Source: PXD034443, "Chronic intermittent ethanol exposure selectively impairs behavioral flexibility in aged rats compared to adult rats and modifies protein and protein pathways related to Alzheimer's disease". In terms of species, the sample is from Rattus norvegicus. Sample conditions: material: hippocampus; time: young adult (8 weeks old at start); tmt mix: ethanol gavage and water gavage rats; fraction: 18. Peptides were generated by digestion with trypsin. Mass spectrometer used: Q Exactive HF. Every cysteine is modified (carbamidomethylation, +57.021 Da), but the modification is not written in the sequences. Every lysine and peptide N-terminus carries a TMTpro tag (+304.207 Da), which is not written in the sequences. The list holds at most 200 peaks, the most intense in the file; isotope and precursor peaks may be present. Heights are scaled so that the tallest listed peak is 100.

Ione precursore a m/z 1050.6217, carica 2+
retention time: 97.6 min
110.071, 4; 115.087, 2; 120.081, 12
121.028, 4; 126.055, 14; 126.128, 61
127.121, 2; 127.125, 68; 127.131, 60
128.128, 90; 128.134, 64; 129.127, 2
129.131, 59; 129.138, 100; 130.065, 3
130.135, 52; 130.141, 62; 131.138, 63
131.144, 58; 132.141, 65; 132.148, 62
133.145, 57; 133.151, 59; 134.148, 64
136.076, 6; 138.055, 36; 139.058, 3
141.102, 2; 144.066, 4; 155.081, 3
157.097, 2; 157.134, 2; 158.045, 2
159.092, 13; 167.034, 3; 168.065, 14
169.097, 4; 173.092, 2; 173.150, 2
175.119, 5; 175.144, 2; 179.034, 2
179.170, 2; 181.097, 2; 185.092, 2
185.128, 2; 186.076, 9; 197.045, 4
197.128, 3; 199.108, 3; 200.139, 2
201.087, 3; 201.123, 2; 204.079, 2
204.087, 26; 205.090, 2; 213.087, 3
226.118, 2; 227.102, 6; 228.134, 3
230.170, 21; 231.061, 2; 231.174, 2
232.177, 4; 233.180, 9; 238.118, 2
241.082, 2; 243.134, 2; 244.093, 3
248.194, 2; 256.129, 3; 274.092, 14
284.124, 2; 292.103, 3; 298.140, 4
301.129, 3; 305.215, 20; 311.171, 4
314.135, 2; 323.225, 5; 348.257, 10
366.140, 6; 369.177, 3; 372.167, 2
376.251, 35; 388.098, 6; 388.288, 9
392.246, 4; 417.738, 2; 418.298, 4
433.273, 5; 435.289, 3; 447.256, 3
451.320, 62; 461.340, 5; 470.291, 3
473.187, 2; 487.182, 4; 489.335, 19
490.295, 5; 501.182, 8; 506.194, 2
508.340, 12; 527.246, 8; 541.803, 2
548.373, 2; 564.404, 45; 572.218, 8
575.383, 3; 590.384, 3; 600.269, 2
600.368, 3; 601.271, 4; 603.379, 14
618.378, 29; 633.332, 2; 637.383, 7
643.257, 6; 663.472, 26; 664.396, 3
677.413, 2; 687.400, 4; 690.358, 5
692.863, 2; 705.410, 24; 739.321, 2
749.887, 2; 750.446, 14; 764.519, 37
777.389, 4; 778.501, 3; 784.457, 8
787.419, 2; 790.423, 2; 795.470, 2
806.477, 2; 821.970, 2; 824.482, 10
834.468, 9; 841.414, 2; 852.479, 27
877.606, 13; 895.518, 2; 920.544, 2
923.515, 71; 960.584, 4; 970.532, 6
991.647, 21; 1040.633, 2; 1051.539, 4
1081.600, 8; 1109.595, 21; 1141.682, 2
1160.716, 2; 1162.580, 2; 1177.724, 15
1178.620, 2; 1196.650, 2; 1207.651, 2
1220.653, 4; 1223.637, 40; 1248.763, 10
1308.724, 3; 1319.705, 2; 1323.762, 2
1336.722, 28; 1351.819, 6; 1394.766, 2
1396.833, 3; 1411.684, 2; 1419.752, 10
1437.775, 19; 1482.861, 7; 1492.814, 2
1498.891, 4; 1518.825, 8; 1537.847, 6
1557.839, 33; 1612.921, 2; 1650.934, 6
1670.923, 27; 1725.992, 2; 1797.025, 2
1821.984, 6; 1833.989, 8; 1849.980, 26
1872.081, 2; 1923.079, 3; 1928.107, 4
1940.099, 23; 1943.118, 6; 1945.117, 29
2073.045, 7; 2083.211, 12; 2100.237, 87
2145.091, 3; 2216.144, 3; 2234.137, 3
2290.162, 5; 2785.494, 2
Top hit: AIESFAWNITVLK
Est. probability: 99%
PTMs: only the fixed ones; Elemental formula: C87[13C]14H160N18[15N]4O25; Calculated monoisotopic mass: 2099.2276 Da; Mass error: +0.6 ppm; Matched intensity: 71%; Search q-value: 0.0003; Protein's organism: Rattus norvegicus; Observed mass: 2099.229 Da; Order not shown by the fragments: none
Explained peaks:
451.32: y1
564.40: y2
663.47: y3
764.52: y4
877.61: y5
991.65: y6
1177.72: y7
1248.76: y8
1482.86: y10
376.25: b1
489.34: b2
618.38: b3
705.41: b4
852.48: b5
923.52: b6
1109.60: b7
1223.64: b8
1336.72: b9
1437.78: b10
600.37: b3-H2O
687.40: b4-H2O
834.47: b5-H2O
1319.71: b9-NH3
1419.75: b10-H2O
1518.83: b11-H2O
348.26: a1
461.34: a2
590.38: a3
677.41: a4
824.48: a5
895.52: a6
1081.60: a7
1308.72: a9
2100.24: p
200.14: internal NI-CO
201.12: internal TV
228.13: internal NI
243.13: internal IE
301.13: internal WN
372.17: internal AWN
120.08: imm(F)
159.09: imm(W)
305.22: cleaved tag
126.13: tag reporter
127.12: tag reporter
127.13: tag reporter
127.13: tag reporter
128.13: tag reporter
128.13: tag reporter
129.13: tag reporter
129.13: tag reporter
129.14: tag reporter
130.14: tag reporter
130.14: tag reporter
131.14: tag reporter
131.14: tag reporter
132.14: tag reporter
132.15: tag reporter
133.15: tag reporter
133.15: tag reporter
134.15: tag reporter